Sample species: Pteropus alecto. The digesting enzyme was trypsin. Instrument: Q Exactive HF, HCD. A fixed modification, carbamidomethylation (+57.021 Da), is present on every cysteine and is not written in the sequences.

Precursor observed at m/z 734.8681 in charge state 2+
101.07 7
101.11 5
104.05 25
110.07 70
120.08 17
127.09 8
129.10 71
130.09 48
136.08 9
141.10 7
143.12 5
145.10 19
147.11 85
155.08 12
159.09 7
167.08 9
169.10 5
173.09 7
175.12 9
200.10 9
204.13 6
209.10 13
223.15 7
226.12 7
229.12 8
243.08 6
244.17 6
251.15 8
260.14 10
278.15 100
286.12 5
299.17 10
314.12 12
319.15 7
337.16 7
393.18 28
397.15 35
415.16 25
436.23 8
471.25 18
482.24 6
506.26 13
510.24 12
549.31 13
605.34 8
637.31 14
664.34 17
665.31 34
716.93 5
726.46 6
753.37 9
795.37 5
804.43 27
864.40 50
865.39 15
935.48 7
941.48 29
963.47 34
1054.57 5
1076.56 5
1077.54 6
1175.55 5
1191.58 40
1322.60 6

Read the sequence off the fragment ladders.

The precursor has m/z 734.8681 and charge 2+, which gives a neutral mass of 1467.722 Da.

Beginning at water plus a proton (19.018), read the y ions from the C-terminus:
y1 147.11: +128.09 = K
y2 278.15: +131.04 = M
y3 393.18: +115.03 = D
y4 506.26: +113.08 = L/I
y5 605.34: +99.08 = V
y7 804.43: +199.09 = a gap that may be A + Q (this step gives no order)
y8 941.48: +137.05 = H
y9 1054.57: +113.09 = L/I
From the last y ion to the whole peptide (MH+): 414.16 = a gap, left open

b ions read from the N-terminal end; the starting point is a proton (1.007):
b? 243.08: +242.07 = a gap, left open
b? 314.12: +71.04 = A
b? 415.16: +101.04 = T
b? 665.31: +250.15 = a gap that may be H + L/I (this step gives no order)
b? 864.40: +199.09 = a gap that may be A + Q (this step gives no order)
b? 963.47: +99.07 = V
b? 1076.56: +113.09 = L/I
b? 1191.58: +115.02 = D
Between the last b ion and the whole peptide (MH+ - H2O): 259.14 = a gap that may be K + M (this step gives no order)

Reading, N- to C-terminus: <gap 242.07>ATLH<gap 199.09>VLDMK (unresolved stretches are given as masses). Any L could be I.

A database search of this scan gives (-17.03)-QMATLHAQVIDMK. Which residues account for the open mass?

242.07: (-17.03)-QM, 242.073 by calculation
199.09: AQ, 199.096 by calculation
The whole peptide comes to 1467.721 Da, against 1467.722 measured.

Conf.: 0.99
Annotated peaks:
m/z 147.11: y1
m/z 278.15: y2
m/z 393.18: y3
m/z 506.26: y4
m/z 605.34: y5
m/z 804.43: y7
m/z 941.48: y8
m/z 471.25: y8++
m/z 1054.57: y9
m/z 243.08: b2
m/z 314.12: b3
m/z 415.16: b4
m/z 665.31: b6
m/z 864.40: b8
m/z 963.47: b9
m/z 482.24: b9++
m/z 1076.56: b10
m/z 1191.58: b11
m/z 129.10: y1-H2O
m/z 130.09: y1-NH3
m/z 260.14: y2-H2O
m/z 397.15: b4-H2O
m/z 510.24: b5-H2O
m/z 286.12: a3
m/z 637.31: a6
m/z 935.48: a9
m/z 145.10: AT-CO internal
m/z 155.08: AT-H2O internal
m/z 173.09: AT internal
m/z 200.10: AQ internal
m/z 209.10: HA internal
m/z 223.15: LH-CO internal
m/z 229.12: ID internal
m/z 251.15: LH internal
m/z 299.17: AQV internal
m/z 337.16: HAQ internal
m/z 436.23: HAQV internal
m/z 101.07: Imm-Q
m/z 101.11: Imm-K
m/z 104.05: Imm-M
m/z 110.07: Imm-H